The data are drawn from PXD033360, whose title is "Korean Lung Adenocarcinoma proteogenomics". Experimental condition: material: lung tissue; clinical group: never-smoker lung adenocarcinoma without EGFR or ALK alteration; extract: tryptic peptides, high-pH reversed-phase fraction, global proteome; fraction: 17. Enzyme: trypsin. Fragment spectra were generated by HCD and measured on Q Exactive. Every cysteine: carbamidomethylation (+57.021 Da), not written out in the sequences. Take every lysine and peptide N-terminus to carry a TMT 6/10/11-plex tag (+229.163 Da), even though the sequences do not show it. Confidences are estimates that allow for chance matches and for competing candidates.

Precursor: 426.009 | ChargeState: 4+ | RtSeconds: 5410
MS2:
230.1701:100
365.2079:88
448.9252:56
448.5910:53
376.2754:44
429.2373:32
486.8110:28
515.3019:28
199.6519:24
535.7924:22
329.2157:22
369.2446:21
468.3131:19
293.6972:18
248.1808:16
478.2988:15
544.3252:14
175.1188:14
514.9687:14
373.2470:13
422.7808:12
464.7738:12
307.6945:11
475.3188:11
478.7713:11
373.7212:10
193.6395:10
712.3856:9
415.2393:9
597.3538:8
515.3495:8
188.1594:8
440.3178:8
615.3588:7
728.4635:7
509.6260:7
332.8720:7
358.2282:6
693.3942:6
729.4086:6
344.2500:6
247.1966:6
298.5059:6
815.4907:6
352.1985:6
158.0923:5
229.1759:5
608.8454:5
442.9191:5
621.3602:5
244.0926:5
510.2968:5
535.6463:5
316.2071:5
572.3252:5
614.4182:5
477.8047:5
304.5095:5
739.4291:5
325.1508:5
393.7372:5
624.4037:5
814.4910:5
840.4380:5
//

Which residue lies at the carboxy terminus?
K, that is, lysine.

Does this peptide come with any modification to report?
No.

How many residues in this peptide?
It contains 10 residues.

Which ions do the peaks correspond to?
230.1701 intact tag, 365.2079 b_4++, 376.2754 y_1, 429.2373 b_5++, 486.8110 y_6++, 535.7924 b_7++, 468.3131 b_2-NH3, 478.2988 y_6-NH3++, 544.3252 y_7++, 373.2470 y_4++, 422.7808 y_5++, 307.6945 b_3++, 478.7713 b_6++, 193.6395 b_1++, 712.3856 b_4-NH3, 597.3538 b_3-NH3, 515.3495 y_2-NH3, 728.4635 y_4-NH3, 729.4086 b_4, 608.8454 y_8++, 614.4182 y_3-NH3, 840.4380 b_5-NH3

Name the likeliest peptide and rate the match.
RVEDQVNVRK (99%)

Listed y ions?
y1, y4, y5, y6, y7 and y8.

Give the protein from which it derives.
Spectrin beta chain, erythrocytic (SPTB, P11277), residues 1423 to 1432.

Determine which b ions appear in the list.
b1, b3, b4, b5, b6 and b7.

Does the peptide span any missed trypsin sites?
missed=2; after R1 and R9.